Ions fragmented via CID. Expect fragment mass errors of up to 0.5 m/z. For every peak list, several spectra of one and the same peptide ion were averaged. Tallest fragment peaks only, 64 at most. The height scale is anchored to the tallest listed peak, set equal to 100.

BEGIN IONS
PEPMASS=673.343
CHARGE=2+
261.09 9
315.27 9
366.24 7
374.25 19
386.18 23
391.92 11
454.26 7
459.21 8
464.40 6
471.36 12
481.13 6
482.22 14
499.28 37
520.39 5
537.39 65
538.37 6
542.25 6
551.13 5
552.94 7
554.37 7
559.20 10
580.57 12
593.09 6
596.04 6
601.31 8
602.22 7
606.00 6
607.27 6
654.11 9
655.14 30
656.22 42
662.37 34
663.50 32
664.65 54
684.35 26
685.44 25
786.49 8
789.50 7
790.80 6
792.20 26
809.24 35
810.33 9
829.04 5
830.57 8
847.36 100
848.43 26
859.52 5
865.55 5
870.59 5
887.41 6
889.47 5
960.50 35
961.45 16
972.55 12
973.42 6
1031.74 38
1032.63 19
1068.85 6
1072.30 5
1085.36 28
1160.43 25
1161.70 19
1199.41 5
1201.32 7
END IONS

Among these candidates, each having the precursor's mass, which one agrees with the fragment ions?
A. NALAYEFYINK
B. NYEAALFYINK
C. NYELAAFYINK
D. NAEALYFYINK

D fits best. Count the b and y ions that match: 11 for A, 10 for B, 11 for C and 18 for D.

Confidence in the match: confident
Fragment matches: {"261.09": "y2", "315.27": "b3", "374.25": "y3", "386.18": "b4", "482.22": "b5-NH3", "499.28": "b5", "520.39": "y4-NH3", "537.39": "y4", "538.37": "y4+i", "662.37": "b6", "664.65": "precursor-H2O^2", "684.35": "y5", "809.24": "b7", "810.33": "b7+i", "847.36": "y6", "848.43": "y6+i", "960.50": "y7", "961.45": "y7+i", "972.55": "b8", "973.42": "b8+i", "1031.74": "y8", "1032.63": "y8+i", "1085.36": "b9", "1160.43": "y9", "1199.41": "b10"}